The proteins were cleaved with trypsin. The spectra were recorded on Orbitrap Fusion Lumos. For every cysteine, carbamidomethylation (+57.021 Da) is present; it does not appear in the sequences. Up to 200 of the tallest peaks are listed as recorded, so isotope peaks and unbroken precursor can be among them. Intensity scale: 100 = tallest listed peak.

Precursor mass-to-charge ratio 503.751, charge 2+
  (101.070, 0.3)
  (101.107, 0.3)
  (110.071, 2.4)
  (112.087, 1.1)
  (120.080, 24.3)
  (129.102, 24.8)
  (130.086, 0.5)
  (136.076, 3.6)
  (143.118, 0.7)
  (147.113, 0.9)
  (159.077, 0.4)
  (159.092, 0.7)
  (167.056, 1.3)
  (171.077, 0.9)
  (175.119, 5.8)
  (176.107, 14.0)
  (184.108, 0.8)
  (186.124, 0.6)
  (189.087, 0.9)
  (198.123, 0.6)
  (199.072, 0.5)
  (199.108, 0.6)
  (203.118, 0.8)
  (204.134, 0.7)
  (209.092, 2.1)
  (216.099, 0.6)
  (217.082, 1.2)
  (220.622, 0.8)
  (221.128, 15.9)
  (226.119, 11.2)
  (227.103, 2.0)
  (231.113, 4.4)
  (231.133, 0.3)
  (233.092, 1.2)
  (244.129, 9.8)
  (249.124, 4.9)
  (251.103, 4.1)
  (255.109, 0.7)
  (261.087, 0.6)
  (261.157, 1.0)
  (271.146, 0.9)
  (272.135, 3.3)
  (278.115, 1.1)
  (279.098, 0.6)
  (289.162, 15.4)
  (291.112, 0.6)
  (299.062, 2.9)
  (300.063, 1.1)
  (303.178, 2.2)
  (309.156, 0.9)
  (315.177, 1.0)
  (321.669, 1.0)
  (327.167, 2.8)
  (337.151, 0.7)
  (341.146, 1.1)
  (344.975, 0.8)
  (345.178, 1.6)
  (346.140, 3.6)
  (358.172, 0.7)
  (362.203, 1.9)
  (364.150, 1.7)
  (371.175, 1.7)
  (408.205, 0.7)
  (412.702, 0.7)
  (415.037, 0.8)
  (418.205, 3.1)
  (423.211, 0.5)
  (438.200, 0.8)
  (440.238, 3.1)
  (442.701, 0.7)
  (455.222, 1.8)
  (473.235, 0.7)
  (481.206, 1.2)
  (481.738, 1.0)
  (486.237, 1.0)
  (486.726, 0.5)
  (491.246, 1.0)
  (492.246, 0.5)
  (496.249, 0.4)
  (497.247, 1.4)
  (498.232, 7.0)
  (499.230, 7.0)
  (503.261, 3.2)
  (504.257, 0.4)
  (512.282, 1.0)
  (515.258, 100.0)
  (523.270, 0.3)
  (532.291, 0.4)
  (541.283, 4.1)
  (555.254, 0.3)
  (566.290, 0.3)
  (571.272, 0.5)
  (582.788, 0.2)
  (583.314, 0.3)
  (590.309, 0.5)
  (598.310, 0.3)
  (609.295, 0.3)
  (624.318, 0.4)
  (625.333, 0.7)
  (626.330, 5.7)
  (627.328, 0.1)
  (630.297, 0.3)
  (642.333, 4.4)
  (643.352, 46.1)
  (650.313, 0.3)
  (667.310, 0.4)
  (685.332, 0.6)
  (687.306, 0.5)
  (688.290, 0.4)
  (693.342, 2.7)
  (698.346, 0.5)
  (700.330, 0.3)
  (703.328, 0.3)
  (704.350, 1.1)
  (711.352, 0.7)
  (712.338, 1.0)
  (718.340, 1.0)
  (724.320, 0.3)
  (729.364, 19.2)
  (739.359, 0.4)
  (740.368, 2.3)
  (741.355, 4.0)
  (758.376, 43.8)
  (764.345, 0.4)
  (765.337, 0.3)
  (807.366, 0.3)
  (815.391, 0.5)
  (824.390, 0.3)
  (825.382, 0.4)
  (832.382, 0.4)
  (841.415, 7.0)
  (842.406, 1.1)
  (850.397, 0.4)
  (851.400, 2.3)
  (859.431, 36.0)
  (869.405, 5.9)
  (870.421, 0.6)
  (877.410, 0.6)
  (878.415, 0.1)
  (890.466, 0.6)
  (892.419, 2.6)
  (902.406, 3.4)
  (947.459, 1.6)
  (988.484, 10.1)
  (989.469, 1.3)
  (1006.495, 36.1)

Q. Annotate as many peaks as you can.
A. 175.119: y1 +R; 289.162: y2 +N; 418.205: y3 +E; 515.258: y4 +P; 643.352: y5 +K; 758.376: y6 +D; 859.431: y7 +T; 249.124: b2 +FT; 364.150: b3 +D; 718.340: b6 +KPE; 832.382: b7 +N; 272.135: y2-NH3; 497.247: y4-H2O; 498.232: y4-NH3; 626.330: y5-NH3; 740.368: y6-H2O; 741.355: y6-NH3; 841.415: y7-H2O; 842.406: y7-NH3; 231.113: b2-H2O; 346.140: b3-H2O; 700.330: b6-H2O; 221.128: a2; 1006.495: precursor; 189.087: TD-CO internal; 199.072: TD-H2O internal; 199.108: PE-CO internal; 209.092: PE-H2O internal; 217.082: TD internal; 227.103: PE internal; 244.129: DK internal; 327.167: TDK-H2O internal; 341.146: PEN internal; 345.178: TDK internal; 101.107: imm K; 112.087: imm R-NH3; 120.080: imm F; 627.328: y5-NH3 13C

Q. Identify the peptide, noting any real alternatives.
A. FTDKPENR
Confidence: 0.99
Other candidates: nothing close
Another precursor seems to contribute: NYSTTHGAR/2 at m/z 503.74, with 278.115: b2; 303.178: y3; 440.238: y4; 541.283: y5; 642.333: y6; 729.364: y7